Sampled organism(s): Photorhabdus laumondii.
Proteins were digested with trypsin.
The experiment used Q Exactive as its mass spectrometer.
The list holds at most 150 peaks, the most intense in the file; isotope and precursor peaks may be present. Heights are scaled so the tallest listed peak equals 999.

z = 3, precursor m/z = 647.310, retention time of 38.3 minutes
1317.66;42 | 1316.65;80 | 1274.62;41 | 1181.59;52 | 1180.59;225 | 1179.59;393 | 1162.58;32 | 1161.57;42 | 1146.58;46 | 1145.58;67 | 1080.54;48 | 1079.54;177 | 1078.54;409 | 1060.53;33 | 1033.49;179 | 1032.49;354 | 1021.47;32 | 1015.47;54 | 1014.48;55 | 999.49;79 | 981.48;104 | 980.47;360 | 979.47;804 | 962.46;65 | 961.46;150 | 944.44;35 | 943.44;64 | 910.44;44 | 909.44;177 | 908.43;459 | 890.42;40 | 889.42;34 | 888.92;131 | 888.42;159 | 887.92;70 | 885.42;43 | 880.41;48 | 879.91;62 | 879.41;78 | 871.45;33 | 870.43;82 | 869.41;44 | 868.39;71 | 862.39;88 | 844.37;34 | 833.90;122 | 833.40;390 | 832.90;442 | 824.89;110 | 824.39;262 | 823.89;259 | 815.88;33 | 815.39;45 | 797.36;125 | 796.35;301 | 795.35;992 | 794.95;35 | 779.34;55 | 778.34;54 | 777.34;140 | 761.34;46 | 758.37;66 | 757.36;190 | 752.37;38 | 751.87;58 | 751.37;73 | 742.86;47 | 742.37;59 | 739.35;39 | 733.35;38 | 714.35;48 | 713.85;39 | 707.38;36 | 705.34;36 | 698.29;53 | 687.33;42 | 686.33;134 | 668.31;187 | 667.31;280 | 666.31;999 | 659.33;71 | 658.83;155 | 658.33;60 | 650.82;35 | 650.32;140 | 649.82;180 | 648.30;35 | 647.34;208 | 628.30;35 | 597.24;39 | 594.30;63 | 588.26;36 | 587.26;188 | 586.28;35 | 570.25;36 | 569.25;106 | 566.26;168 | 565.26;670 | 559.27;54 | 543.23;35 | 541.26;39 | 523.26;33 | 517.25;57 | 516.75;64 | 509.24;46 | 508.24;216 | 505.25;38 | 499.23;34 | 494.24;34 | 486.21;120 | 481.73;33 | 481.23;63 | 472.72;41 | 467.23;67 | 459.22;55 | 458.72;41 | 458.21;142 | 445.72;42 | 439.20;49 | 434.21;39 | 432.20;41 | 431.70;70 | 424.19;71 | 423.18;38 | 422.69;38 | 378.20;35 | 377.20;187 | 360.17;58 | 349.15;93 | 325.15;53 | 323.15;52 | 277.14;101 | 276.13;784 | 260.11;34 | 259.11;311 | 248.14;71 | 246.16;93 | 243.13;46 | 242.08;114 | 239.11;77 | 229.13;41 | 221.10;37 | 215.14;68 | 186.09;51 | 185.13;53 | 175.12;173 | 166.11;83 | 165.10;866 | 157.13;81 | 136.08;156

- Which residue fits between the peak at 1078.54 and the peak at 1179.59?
  Here the gap is 101.05, a match for threonine (T) with its residue mass of 101.05.

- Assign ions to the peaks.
  136.08: immonium Y, 157.13: int AI-CO, 175.12: y(1), 185.13: int AI, 186.09: int GQ, 215.14: int IE-CO, 221.10: int HT-H2O, 229.13: y(2)-NH3, 239.11: int HT, 243.13: int IE, 246.16: y(2), 248.14: a(2), 259.11: b(2)-NH3, 260.11: b(2)-NH3 isotope, 276.13: b(2), 277.14: b(2) isotope, 323.15: int GQH, 349.15: int QYG, 360.17: y(3)-NH3, 377.20: y(3), 378.20: y(3) isotope, 422.69: b(7)-H2O++, 423.18: b(7)-NH3++, 424.19: int GQHT, 431.70: b(7)++, 432.20: b(7)++ isotope, 439.20: b(3), 445.72: y(8)-H2O++, 481.23: b(8)++, 481.73: b(8)++ isotope, 486.21: int YGQH, 508.24: y(4), 509.24: y(4) isotope, 516.75: b(9)++, 517.25: b(9)++ isotope, 565.26: y(5), 566.26: y(5) isotope, 649.82: y(12)-H2O++, 650.32: y(12)-H2O++ isotope, 650.82: y(12)-H2O++ 2nd isotope, 658.83: y(12)++, 659.33: y(12)++ isotope, 666.31: y(6), 667.31: y(6) isotope, 668.31: y(6) 2nd isotope, 713.85: y(13)-H2O++, 714.35: y(13)-NH3++, 733.35: a(6), 742.37: y(14)-H2O++, 742.86: y(14)-H2O++ isotope, 751.37: y(14)++, 751.87: y(14)++ isotope, 752.37: y(14)++ 2nd isotope, 761.34: b(6), 777.34: y(7)-H2O, 778.34: y(7)-H2O isotope, 779.34: y(7)-H2O 2nd isotope, 795.35: y(7), 796.35: y(7) isotope, 797.36: y(7) 2nd isotope, 823.89: y(15)-H2O++, 824.39: y(15)-H2O++ isotope, 824.89: y(15)-H2O++ 2nd isotope, 832.90: y(15)++, 833.40: y(15)++ isotope, 833.90: y(15)++ 2nd isotope, 844.37: b(7)-H2O, 862.39: b(7), 887.92: y(16)-H2O++, 888.42: y(16)-NH3++, 888.92: y(16)-NH3++ isotope, 889.42: y(16)-NH3++ 2nd isotope, 890.42: y(8)-H2O, 908.43: y(8), 909.44: y(8) isotope, 910.44: y(8) 2nd isotope, 943.44: b(8)-H2O, 944.44: b(8)-H2O isotope, 961.46: b(8), 962.46: b(8) isotope, 979.47: y(9), 980.47: y(9) isotope, 981.48: y(9) 2nd isotope, 1014.48: b(9)-H2O, 1015.47: b(9)-NH3, 1032.49: b(9), 1033.49: b(9) isotope, 1060.53: y(10)-H2O, 1078.54: y(10), 1079.54: y(10) isotope, 1080.54: y(10) 2nd isotope, 1145.58: b(10), 1146.58: b(10) isotope, 1161.57: y(11)-H2O, 1162.58: y(11)-H2O isotope, 1179.59: y(11), 1180.59: y(11) isotope, 1181.59: y(11) 2nd isotope, 1274.62: b(11), 1316.65: y(12), 1317.66: y(12) isotope

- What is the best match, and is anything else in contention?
  #1 FQYGQHTVAIETGMMAR: 99%

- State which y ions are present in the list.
  y1, y2, y3, y4, y5, y6, y7, y8, y9, y10, y11, y12, y14 and y15.

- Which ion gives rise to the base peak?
  Identity of m/z 666.31: y(6) - the last 6 residues (TGMMAR), charge 1+.